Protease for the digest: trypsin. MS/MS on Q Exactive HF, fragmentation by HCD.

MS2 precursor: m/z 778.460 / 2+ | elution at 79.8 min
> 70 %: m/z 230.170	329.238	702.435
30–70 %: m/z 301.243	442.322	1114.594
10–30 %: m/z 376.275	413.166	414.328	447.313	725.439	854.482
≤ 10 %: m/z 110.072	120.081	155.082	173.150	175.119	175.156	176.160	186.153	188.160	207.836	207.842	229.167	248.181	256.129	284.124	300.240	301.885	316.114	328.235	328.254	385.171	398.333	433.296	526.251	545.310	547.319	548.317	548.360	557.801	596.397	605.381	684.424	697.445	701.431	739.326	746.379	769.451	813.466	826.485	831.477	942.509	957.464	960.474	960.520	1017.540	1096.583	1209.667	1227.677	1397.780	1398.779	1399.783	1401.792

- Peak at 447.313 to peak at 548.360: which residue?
  Gap: 101.047 | Match: threonine (T) | Residue mass: 101.048

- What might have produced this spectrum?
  {"(+229.16)-VLPGEEPGTAK(+229.16)": "99%"}

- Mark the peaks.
  * 329.238 = b1
* 230.170 = whole tag
* 702.435 = y5
* 442.322 = b2
* 1114.594 = y9
* 301.243 = a1
* 376.275 = y1
* 447.313 = y2
* 854.482 = b6
* 413.166 = internal PGEE
* 725.439 = b5
* 414.328 = a2
* 1227.677 = y10
* 1017.540 = y8
* 831.477 = y6
* 284.124 = internal PGE
* 548.360 = y3
* 1096.583 = y9-H2O
* 813.466 = y6-H2O
* 605.381 = y4
* 155.082 = internal PG
* 826.485 = a6
* 697.445 = a5
* 960.520 = y7
* 256.129 = internal PGT
* 557.801 = y9^2+
* 684.424 = y5-H2O
* 596.397 = b4
* 385.171 = internal EPGT
* 316.114 = internal GEE
* 1209.667 = y10-H2O
* 942.509 = y7-H2O
* 769.451 = prec-H2O^2+